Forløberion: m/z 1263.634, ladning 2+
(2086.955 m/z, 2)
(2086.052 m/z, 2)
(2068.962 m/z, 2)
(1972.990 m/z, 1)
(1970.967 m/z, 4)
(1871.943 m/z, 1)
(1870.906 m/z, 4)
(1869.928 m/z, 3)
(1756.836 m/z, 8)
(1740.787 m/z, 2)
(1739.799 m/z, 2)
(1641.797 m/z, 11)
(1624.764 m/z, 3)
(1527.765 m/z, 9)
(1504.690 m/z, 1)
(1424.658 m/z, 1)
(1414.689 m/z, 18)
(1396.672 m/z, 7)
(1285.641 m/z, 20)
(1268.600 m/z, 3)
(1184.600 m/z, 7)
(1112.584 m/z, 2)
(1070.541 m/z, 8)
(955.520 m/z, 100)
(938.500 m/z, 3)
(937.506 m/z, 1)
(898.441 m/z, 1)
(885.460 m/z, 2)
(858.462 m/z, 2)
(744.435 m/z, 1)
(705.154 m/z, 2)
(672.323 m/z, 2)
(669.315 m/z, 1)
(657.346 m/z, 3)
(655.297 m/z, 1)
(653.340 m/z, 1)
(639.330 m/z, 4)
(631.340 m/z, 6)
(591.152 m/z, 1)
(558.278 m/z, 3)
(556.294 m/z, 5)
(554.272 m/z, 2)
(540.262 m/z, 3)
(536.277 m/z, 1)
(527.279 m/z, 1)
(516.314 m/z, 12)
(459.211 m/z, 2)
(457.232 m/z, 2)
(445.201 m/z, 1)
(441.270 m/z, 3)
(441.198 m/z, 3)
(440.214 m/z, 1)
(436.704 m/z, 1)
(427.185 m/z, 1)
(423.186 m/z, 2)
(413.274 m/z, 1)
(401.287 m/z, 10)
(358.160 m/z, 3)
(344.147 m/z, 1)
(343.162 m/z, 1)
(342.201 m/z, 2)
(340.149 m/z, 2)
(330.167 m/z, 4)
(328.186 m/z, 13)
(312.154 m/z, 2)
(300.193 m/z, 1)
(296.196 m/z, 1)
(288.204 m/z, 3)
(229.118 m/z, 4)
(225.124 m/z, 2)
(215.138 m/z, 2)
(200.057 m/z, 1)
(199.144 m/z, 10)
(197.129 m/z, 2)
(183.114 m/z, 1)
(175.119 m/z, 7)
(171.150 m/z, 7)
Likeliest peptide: VVELDTLDNLETNDPNLDDLLR
Probability: 99%
Mods: none
Molecular formula: C107H176N28O42
Calculated monoisotopic mass: 2525.2497 Da
Bonds covered: 20 of 21
Observed mass: 2525.253 Da
Order taken from the database: none
Explained peaks: 171.15: a2, 175.12: y1, 197.13: int TL-H2O, 199.14: b2, 215.14: int TL, 229.12: int VE, 288.20: y2, 300.19: a3, 312.15: int LDT-H2O, 328.19: b3, 330.17: int LDT, 340.15: int ELD-H2O, 342.20: int VEL, 343.16: int LDN, 344.15: int LDD, 358.16: int ELD, 401.29: y3, 413.27: a4, 440.21: int DPNL, 441.27: b4, 457.23: int VELD, 459.21: int ELDT, 516.31: y4, 556.29: b5, 631.34: y5, 639.33: b6-H2O, 657.35: b6, 744.44: y6, 858.46: y7, 885.46: b8, 937.51: y8-H2O, 938.50: y8-NH3, 955.52: y8, 1070.54: y9, 1112.58: b10, 1184.60: y10, 1268.60: y11-NH3, 1285.64: y11, 1396.67: y12-H2O, 1414.69: y12, 1527.77: y13, 1624.76: y14-NH3, 1641.80: y14, 1739.80: y15-NH3, 1756.84: y15, 1869.93: y16, 1970.97: y17, 2068.96: y18-NH3

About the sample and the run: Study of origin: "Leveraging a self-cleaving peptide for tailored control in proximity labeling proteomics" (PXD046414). The sample analysed here came from Homo sapiens. Digest: trypsin. Spectrometer: Q Exactive HF. Where isotope peaks gave a fragment's charge, it was converted to its singly charged m/z.